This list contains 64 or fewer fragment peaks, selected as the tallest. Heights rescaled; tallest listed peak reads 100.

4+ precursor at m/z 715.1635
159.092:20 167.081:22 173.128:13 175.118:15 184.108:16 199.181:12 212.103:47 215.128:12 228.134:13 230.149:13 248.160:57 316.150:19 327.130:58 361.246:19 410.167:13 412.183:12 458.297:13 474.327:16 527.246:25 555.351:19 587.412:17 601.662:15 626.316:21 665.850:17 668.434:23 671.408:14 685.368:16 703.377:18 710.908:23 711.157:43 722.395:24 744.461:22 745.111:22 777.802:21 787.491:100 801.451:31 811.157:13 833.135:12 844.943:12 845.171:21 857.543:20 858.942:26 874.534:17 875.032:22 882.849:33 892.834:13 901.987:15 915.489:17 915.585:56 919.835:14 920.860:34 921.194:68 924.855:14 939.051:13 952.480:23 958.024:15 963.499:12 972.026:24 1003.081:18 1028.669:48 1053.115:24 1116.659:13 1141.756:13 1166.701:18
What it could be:
  PNDTVVKVQEYKDSLILKAELLITK | 0.99
Molecular formula: C130H221N31O40
Calculated monoisotopic mass: 2856.6212 Da
Precursor mass error: +1.3 ppm
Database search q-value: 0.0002
Observed mass: 2856.625 Da
Stretches of unproven order: T4-V5, K7-V8, Y11-L15, A19-E20, T24-K25
Peaks accounted for:
248.160 y2
361.246 y3
474.327 y4
587.412 y5
787.491 y7
915.585 y8
458.297 y8²⁺
1028.669 y9
1141.756 y10
874.534 y15²⁺
939.051 y16²⁺
1003.081 y17²⁺
1116.659 y19²⁺
777.802 y20³⁺
882.849 y23³⁺
920.860 y24³⁺
212.103 b2
327.130 b3
527.246 b5
626.316 b6
858.942 b15²⁺
915.489 b16²⁺
972.026 b17²⁺
833.135 b22³⁺
230.149 y2-H2O
410.167 b4-H2O
184.108 a2
710.908 precursor-NH3⁴⁺
228.134 internal VQ
316.150 internal DTV
711.157 precursor-NH3⁴⁺ 13C
875.032 y15²⁺ 13C
921.194 y24³⁺ 13C

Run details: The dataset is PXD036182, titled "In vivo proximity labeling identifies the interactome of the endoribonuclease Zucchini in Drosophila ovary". Organism(s): Drosophila melanogaster. TurboID proximity labeling in Drosophila ovaries was used to map the proximal proteome of the piRNA biogenesis endoribonuclease Zucchini (Zuc). Biotinylated peptides from ovaries expressing Zuc-TurboID were compared with a control TurboID construct, here a nuclear export signal (NES) TurboID. Experimental condition: material: ovary; extract: streptavidin-enriched biotinylated peptides. Digestion protease: trypsin. Tandem mass spectra were obtained on Orbitrap Eclipse by means of HCD fragmentation.